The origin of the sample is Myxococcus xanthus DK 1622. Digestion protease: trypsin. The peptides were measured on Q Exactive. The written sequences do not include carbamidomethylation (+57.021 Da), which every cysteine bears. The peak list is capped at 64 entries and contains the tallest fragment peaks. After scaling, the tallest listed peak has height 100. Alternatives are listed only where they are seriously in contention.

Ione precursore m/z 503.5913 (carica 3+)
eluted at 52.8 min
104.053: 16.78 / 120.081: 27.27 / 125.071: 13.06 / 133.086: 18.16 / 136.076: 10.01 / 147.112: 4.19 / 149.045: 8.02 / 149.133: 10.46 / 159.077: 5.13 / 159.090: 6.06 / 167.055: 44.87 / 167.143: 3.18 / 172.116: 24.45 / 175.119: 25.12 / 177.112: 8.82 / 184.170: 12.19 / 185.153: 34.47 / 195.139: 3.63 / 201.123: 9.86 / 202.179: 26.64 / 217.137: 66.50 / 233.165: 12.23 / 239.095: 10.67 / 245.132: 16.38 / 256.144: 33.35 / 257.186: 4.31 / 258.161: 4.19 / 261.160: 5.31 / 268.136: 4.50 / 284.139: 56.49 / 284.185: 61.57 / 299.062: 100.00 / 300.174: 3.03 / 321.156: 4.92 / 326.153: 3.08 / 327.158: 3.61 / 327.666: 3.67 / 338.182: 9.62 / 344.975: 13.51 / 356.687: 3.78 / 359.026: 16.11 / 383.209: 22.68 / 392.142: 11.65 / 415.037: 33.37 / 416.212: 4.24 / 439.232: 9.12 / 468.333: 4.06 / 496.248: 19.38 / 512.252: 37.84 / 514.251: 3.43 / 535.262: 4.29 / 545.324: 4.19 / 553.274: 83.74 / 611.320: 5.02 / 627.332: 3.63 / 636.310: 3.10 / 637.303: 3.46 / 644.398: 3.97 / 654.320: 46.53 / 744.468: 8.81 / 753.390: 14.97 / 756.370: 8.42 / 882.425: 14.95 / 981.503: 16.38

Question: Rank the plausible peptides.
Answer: MLPWVEVTGGTYR
Match confidence: 99%

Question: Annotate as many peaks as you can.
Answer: 104.053 immonium M, 136.076 immonium Y, 159.090 immonium W, 175.119 y1, 217.137 a2, 245.132 b2, 268.136 y5-18^2, 321.156 y2-17, 327.666 y6^2, 338.182 y2, 383.209 int. PWV, 439.232 y3, 496.248 y4, 512.252 int. PWVE, 535.262 y5-18, 553.274 y5, 611.320 int. PWVEV, 627.332 b5, 636.310 y6-18, 654.320 y6, 753.390 y7, 756.370 b6, 882.425 y8, 981.503 y9

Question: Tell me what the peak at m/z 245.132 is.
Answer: The peak at m/z 245.132 belongs to b2, i.e. the first 2 residues (ML), charge 1+.

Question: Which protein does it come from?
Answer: Cyclic nucleotide-binding domain protein (MXAN_6249, Q1CYZ5), residues 45 to 57.

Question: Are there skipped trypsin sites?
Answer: No site was missed.

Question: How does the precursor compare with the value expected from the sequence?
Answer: From the calculated m/z, 503.5904, an error of +1.8 ppm follows.